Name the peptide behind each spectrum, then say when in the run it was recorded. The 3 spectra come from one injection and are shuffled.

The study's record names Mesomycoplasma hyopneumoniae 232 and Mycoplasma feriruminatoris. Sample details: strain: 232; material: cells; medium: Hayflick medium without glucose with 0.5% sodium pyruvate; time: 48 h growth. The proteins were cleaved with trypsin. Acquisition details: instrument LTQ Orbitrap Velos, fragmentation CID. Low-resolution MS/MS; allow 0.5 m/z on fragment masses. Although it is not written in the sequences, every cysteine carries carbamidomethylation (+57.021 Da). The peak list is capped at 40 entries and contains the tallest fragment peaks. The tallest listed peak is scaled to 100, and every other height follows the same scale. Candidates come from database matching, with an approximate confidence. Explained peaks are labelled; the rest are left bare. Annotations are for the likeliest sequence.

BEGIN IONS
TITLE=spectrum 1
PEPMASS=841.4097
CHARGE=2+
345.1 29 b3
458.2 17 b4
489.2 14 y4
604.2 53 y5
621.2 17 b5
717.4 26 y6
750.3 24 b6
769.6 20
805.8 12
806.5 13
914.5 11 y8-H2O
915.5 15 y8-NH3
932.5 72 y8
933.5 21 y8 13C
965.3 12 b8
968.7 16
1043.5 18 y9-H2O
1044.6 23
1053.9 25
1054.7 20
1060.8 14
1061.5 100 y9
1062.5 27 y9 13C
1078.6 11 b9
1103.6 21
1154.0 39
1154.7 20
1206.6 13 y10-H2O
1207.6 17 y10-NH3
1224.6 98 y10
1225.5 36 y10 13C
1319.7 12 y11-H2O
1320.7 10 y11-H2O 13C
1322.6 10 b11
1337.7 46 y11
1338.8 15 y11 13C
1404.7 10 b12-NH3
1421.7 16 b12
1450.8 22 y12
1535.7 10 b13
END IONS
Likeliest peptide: ACILYENTIDEVNK
Reliability: 99%
Retention time: 69.8 min

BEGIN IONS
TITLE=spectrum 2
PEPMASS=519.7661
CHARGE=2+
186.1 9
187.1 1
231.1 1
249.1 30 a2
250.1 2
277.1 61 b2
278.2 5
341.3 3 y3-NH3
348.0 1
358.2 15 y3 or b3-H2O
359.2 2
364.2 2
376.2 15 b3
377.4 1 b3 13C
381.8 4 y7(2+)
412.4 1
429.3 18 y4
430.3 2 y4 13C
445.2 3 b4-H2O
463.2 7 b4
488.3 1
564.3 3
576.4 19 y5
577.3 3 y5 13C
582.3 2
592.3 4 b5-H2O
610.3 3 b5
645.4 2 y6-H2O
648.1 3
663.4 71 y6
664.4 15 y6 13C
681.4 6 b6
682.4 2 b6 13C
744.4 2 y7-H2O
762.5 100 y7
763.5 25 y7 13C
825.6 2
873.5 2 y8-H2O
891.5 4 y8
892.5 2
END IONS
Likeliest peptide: FEVSFAPNK
Reliability: 99%
Retention time: 63.3 min

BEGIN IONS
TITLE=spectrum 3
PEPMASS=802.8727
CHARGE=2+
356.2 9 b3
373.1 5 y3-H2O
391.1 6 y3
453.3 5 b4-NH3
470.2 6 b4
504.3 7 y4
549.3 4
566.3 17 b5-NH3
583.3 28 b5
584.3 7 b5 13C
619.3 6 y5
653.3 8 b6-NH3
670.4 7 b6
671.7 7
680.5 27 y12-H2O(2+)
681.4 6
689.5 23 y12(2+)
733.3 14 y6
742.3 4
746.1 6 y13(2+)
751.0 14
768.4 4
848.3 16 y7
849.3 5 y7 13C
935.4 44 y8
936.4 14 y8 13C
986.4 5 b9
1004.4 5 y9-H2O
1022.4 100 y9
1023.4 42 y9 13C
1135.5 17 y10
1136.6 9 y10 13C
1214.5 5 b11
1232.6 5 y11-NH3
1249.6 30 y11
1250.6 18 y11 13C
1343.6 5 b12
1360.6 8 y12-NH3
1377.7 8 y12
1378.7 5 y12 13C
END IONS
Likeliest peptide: NLQNLSSDNDLEDK
Reliability: 99%
Retention time: 52.1 min